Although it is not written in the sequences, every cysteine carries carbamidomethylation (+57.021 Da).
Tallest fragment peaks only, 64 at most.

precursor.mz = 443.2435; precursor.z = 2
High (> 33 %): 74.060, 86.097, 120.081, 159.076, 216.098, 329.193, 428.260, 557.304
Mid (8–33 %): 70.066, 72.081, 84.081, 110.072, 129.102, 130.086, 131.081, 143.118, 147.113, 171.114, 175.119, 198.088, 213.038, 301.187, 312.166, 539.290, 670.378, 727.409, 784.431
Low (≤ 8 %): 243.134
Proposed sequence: TGGLEVPGR, near certain
Mods: none; Precursor mass error: +1.0 ppm; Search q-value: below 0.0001; Measured neutral mass: 884.472 Da; Residues the ladder does not order: L4-E5, P7-G8
Fragment matches: 175.119 [y1], 329.193 [y3], 428.260 [y4], 727.409 [y7], 784.431 [y8], 159.076 [b2], 216.098 [b3], 312.166 [y3-NH3], 198.088 [b3-H2O], 74.060 [a1], 131.081 [a2], 143.118 [internal-GL-CO], 171.114 [internal-GL], 243.134 [internal-LE], 70.066 [imm. P], 72.081 [imm. V], 86.097 [imm. L/I]

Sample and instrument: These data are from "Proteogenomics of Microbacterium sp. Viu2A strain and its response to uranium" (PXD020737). Organism: Microbacterium sp. Sample conditions: strain: Viu2A. Cleavage enzyme: trypsin. Tandem mass spectra were obtained on Q Exactive HF.